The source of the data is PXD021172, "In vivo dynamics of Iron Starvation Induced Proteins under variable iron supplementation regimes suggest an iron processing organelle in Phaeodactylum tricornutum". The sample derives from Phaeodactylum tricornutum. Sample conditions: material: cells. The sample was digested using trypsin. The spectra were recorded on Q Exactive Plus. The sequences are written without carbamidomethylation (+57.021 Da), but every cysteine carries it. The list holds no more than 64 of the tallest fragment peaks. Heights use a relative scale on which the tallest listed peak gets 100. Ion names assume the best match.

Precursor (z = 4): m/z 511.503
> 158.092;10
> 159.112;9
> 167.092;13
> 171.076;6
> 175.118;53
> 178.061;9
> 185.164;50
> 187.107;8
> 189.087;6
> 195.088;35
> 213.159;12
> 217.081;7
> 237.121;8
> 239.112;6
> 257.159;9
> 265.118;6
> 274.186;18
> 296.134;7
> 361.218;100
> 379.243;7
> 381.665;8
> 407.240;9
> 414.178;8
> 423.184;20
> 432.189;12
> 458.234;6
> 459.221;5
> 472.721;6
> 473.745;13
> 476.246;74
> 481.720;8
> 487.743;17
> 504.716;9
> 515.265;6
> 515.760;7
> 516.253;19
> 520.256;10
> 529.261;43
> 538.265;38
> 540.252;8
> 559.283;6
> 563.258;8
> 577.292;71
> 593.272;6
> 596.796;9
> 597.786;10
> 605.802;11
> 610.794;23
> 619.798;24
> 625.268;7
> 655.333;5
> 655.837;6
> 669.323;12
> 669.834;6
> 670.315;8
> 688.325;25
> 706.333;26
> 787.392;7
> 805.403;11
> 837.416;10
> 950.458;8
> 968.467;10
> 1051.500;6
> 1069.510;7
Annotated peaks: {"y3": 361.218, "y4": 476.246, "y5": 577.292, "y1": 175.118, "a2": 185.164, "b10-H2O^2": 529.261, "b10^2": 538.265, "internal-GH": 195.088, "y6": 706.333, "y6-H2O": 688.325, "b11^2": 619.798, "b11-H2O^2": 610.794, "y2": 274.186, "b9^2": 487.743, "internal-GH-CO": 167.092, "b2": 213.159, "y7": 805.403, "y8": 968.467, "b8": 837.416, "y1-NH3": 158.092, "y2-NH3": 257.159, "internal-SV-CO": 159.112, "b4": 407.240, "internal-TY-CO": 237.121, "y8-H2O": 950.458, "internal-SV": 187.107, "internal-GHT": 296.134, "y7-H2O": 787.392, "y9": 1069.510, "internal-TD": 217.081, "a4": 379.243, "internal-TY": 265.118, "y5-H2O": 559.283, "y4-H2O": 458.234, "y9-H2O": 1051.500, "internal-TS-H2O": 171.076, "internal-HT": 239.112, "internal-TS": 189.087, "y4-NH3": 459.221}
Hits: {"LVGHTSQNHTYVETDSVR": "99%"}
Mods: none; Elemental formula: C86H135N27O31; Calculated mass: 2041.9817 Da; Explained intensity: 77%; Source protein: Coatomer subunit delta (PTTT1_LOCUS35330, A0A8J9X741); Protein's organism: Phaeodactylum tricornutum